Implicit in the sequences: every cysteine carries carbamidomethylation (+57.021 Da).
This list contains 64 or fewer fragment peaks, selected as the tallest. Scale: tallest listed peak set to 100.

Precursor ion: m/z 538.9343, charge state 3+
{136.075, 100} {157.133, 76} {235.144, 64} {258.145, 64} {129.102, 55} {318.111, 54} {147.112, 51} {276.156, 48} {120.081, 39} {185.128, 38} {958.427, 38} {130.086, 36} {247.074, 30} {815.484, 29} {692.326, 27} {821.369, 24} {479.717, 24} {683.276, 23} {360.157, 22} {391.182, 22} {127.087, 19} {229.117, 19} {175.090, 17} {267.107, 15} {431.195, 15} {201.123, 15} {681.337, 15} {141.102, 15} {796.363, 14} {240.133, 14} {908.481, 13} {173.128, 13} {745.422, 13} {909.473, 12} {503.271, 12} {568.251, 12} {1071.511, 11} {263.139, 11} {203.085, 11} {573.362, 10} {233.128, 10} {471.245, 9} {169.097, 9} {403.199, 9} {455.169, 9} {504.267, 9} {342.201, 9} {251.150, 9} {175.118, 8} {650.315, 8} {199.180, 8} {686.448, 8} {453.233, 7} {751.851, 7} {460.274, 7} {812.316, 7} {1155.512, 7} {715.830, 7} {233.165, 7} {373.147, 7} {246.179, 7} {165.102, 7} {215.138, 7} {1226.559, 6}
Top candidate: IAMDLLHEGMIDEK
Certainty: near certain
Not ruled out: none found
Modified residues: none | Elemental formula: C69H115N17O23S2 | Calculated monoisotopic mass: 1613.7793 Da | Precursor mass error: +1.1 ppm | Observed mass: 1613.781 Da
Annotation:
147.112: y1
276.156: y2
391.182: y3
504.267: y4
692.326: y6
821.369: y7
958.427: y8
479.717: y8 2+
1071.511: y9
650.315: y11 2+
715.830: y12 2+
185.128: b2
431.195: b4
129.102: y1-H2O
130.086: y1-NH3
258.145: y2-H2O
453.233: b8-H2O 2+
157.133: a2
403.199: a4
318.111: AMD internal
342.201: DLL internal
360.157: MDL internal
455.169: HEGM internal

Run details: Conditions of this sample: organism: human gut metagenome; material: feces. The proteins underwent trypsin digestion. Mass spectrometer: Q Exactive HF.